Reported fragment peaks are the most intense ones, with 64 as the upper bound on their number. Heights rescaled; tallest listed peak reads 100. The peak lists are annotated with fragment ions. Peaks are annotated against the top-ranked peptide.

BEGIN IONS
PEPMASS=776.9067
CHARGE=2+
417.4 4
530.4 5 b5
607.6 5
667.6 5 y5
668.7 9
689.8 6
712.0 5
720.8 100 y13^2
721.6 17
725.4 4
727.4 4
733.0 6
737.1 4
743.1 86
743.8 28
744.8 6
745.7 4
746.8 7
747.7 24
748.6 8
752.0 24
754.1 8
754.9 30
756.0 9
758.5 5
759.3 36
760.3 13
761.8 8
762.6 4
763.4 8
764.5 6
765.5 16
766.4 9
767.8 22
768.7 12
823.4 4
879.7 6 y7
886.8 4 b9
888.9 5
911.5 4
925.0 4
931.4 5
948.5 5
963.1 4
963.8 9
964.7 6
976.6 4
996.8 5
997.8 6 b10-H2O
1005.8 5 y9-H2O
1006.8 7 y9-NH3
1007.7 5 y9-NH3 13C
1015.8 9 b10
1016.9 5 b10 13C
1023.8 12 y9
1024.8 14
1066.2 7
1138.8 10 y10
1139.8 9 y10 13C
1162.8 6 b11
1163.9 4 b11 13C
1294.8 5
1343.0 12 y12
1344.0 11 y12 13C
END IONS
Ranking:
1. IPGFDGSLVEFMLK	secure, 99%
Modified residues: none; Calculated mass: 1551.8007 Da; Error: -1.2 ppm; Matched intensity: 30%; Bond coverage: 8 of 13; Order not shown by the fragments: G3-F4, G6-S7, L8-V9, M12-K14

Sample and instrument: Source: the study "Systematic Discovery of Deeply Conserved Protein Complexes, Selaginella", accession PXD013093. Organism(s): Selaginella moellendorffii. The digesting enzyme was trypsin. The peptides were measured on Orbitrap Fusion Lumos. The fragment scans are low resolution (about ±0.5 m/z).